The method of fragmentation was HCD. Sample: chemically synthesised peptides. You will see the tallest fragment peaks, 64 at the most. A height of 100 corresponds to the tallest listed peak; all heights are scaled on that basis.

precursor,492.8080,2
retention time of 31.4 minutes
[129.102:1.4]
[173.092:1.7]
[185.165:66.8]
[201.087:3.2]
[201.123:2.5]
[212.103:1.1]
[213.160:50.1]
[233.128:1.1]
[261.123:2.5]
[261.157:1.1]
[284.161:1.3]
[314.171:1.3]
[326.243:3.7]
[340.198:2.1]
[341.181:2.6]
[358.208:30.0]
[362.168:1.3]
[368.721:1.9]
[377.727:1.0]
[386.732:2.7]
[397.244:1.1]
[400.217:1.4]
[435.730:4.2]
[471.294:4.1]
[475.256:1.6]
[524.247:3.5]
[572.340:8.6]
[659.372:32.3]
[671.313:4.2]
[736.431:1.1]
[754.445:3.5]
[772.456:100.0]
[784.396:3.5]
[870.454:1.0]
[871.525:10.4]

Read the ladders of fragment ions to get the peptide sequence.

Precursor: m/z 492.8080; charge: 2+; neutral mass: 983.601 Da.

Take water plus a proton (19.018) as the start and read the y series from the C-terminus:
y2 261.157: +242.139 = a gap that fits E + L/I, or K + N (order open)
y3 358.208: +97.051 = P
y4 471.294: +113.086 = L/I
y5 572.340: +101.046 = T
y6 659.372: +87.032 = S
y7 772.456: +113.084 = L/I
y8 871.525: +99.069 = V
The gap from the last y ion to the whole peptide (MH+) is 113.08, which corresponds to L/I

The b series is read from the N-terminus and starts from a proton (1.007):
b2 213.160: +212.153 = a gap that fits L/I + V (order open)
b3 326.243: +113.083 = L/I

Putting the steps together: LVLSTLP<gap 242.139>. This is not a full sequence. I and L are not distinguished.

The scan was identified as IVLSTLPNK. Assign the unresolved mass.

Gap 242.139 -> NK (242.138)
Calculated mass 983.602 Da; observed 983.601 Da.

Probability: 99%
Peak annotations: 129.102 y1-H2O, 185.165 a2, 201.123 int LS, 212.103 int PN, 213.160 b2, 261.157 y2, 326.243 b3, 340.198 y3-H2O, 341.181 y3-NH3, 358.208 y3, 377.727 y7-H2O 2+, 386.732 y7 2+, 471.294 y4, 572.340 y5, 659.372 y6, 754.445 y7-H2O, 772.456 y7, 871.525 y8